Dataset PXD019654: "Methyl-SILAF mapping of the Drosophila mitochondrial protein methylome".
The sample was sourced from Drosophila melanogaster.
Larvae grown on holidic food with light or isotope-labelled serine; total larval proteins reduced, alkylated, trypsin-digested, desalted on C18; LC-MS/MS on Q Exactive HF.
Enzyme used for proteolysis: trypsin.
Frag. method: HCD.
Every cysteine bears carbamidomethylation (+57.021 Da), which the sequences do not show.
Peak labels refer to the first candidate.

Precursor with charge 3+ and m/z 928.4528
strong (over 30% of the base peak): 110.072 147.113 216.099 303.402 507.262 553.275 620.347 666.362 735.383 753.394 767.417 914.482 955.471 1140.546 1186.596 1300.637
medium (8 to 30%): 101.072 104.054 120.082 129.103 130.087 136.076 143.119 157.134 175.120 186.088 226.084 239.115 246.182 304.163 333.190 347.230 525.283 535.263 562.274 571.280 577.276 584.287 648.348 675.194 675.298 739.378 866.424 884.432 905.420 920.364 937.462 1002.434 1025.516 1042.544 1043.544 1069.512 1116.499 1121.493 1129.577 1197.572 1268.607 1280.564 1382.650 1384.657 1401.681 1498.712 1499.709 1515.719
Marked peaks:
  101.072 immonium Q
  104.054 immonium M
  110.072 immonium H
  120.082 immonium F
  129.103 y1-18
  130.087 y1-17
  147.113 y1
  186.088 int(AN)
  216.099 int(NT)
  239.115 b2
  246.182 y2
  347.230 y3
  507.262 y4
  525.283 a6
  535.263 b11(2+)
  553.275 b6
  620.347 y5
  648.348 b7-18
  666.362 b7
  735.383 b8-18
  753.394 b8
  767.417 y6
  866.424 b9-18
  884.432 b9
  914.482 y7
  937.462 b10-18
  955.471 b10
  1025.516 y8-17
  1042.544 y8
  1043.544 y8 M+1
  1069.512 b11
  1129.577 y9
  1140.546 b12
  1186.596 y10
  1197.572 b13
  1268.607 b14
  1300.637 y11
  1382.650 b15
  1384.657 y12-17
  1401.681 y12
  1498.712 y13-17
  1499.709 y13-17 M+1
  1515.719 y13
Likeliest peptide: HTGSGILSMANAGANTNGSQFFICTVK (99%)
Mods: only the fixed ones; Monoisotopic mass: 2782.3167 Da; Precursor error: +7.1 ppm; Matched intensity: 78%; Backbone bonds with an ion: 22 of 26; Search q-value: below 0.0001